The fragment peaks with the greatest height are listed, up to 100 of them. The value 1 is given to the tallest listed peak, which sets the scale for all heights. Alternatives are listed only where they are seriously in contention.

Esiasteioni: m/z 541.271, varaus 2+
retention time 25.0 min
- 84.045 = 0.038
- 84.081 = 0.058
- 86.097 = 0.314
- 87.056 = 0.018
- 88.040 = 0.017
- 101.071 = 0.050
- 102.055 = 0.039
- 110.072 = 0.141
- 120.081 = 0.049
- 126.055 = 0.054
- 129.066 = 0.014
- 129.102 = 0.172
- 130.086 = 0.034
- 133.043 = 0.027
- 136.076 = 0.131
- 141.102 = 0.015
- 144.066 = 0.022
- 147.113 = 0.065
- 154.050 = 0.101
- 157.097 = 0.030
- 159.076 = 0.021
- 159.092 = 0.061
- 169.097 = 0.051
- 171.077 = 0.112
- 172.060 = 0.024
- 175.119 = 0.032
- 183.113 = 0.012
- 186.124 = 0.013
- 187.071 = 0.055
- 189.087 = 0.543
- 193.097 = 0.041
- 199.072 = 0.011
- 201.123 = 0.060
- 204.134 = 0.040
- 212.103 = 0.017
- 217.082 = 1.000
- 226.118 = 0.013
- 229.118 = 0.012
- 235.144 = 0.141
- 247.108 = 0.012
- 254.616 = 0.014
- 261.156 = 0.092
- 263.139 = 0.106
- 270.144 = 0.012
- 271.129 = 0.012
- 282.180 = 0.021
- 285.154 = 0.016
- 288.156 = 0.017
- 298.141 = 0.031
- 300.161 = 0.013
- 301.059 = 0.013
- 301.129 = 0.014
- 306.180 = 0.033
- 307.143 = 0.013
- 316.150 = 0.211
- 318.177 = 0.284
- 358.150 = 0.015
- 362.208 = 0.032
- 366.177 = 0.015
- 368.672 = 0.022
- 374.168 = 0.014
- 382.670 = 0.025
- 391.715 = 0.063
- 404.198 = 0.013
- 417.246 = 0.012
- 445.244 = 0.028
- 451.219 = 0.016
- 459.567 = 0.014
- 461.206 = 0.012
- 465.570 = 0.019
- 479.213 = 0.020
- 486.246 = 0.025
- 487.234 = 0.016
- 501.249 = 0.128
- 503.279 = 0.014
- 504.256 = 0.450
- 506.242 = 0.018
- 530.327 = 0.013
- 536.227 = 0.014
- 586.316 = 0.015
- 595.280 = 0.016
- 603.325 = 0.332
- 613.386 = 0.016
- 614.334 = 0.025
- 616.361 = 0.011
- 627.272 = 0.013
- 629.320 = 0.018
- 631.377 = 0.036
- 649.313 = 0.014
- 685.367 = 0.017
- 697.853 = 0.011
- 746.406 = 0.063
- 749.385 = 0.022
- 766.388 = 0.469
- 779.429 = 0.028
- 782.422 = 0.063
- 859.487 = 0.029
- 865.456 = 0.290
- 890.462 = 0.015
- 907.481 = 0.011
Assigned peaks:
| m/z | ion |
|---|---|
| 217.082 | b_2+ |
| 189.087 | a_2+ |
| 766.388 | y_7+ |
| 504.256 | y_5+ |
| 603.325 | y_6+ |
| 865.456 | y_8+ |
| 318.177 | y_4+ |
| 316.150 | b_3+ |
| 129.102 | y_1-H2O+ |
| 235.144 | int(VY-CO) |
| 136.076 | imm(Y) |
| 263.139 | int(VY) |
| 261.156 | y_3+ |
| 147.113 | y_1+ |
| 159.092 | imm(W) |
| 84.081 | imm(K-NH3) |
| 204.134 | y_2+ |
| 102.055 | imm(E) |
| 84.045 | imm(E-H2O) |
| 130.086 | y_1-NH3+ |
| 362.208 | int(VYV) |
| 298.141 | b_3-H2O+ |
| 479.213 | b_4+ |
| 506.242 | int(YVWG) |
| 288.156 | a_3+ |
| 487.234 | y_5-NH3+ |
| 451.219 | a_4+ |
| 358.150 | int(WGGG) |
| 301.129 | int(WGG) |
| 186.124 | y_2-H2O+ |
| 461.206 | b_4-H2O+ |
| 199.072 | b_2-H2O+ |
Matches:
1. SEVYVWGGGK 99%
Mods: none; Monoisotopic mass: 1080.5240 Da; Backbone bonds with an ion: 8 of 9; Observed mass: 1080.527 Da; Order not fixed by the main ion series: S1-E2
Another precursor seems to contribute: DLHSSSHIDTLLER [z=3] - y_1+ 175.119, b_2+ 229.118, b_3+ 366.177, y_3+ 417.246, y_4+ 530.327, b_6+ 627.272, y_5+ 631.377, y_6+ 746.406, y_7+ 859.487

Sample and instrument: In terms of species, the sample is from Homo sapiens. Sample conditions: run type: fraction series; strain: Hep3B; material: cells; health: hepatocellular carcinoma; method: Q Exactive, data-dependent LC-MS/MS; fraction: fraction 2. Fragmentation | HCD.